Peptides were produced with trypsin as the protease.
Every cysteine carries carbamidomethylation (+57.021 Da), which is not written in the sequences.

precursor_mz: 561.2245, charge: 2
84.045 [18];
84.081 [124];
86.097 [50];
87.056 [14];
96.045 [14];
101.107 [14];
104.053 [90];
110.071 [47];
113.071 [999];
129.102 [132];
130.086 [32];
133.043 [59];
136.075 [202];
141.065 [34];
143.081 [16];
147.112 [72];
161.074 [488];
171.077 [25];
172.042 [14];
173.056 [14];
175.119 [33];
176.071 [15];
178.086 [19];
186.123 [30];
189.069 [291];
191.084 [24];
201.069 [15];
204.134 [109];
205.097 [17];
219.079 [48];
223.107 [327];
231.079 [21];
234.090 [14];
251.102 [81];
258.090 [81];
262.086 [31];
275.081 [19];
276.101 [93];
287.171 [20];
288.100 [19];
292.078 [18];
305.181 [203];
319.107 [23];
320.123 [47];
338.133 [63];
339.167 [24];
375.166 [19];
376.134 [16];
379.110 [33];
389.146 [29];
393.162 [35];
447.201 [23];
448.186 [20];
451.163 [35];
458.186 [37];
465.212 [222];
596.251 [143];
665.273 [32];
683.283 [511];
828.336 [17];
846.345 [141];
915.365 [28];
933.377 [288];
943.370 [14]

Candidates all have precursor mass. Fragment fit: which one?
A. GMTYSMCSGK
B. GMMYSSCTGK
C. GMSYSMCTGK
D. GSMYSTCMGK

Option C: GMSYSMCTGK. Counting the matched b and y ions gives 4 for A, 6 for B, 10 for C and 6 for D.

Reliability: 0.99
Peak annotations: immonium K-17 84.08 | immonium K 101.11 | immonium M 104.05 | y(1)-18 129.10 | y(1)-17 130.09 | immonium C(cam) 133.04 | immonium Y 136.08 | y(1) 147.11 | a(2) 161.07 | y(2)-18 186.12 | b(2) 189.07 | int(MS-28) 191.08 | int(MS-18) 201.07 | y(2) 204.13 | int(MS) 219.08 | int(SY-28) 223.11 | int(CT-28) 234.09 | int(SY) 251.10 | b(3)-18 258.09 | int(CT) 262.09 | b(3) 276.10 | y(3)-18 287.17 | int(MC) 292.08 | y(3) 305.18 | int(CTG) 319.11 | int(SYS-18) 320.12 | int(SYS) 338.13 | int(SMC) 379.11 | y(4)-18 447.20 | y(4)-17 448.19 | y(8)-18^2+ 458.19 | y(4) 465.21 | y(5) 596.25 | y(6)-18 665.27 | y(6) 683.28 | y(7)-18 828.34 | y(7) 846.35 | y(8)-18 915.37 | y(8) 933.38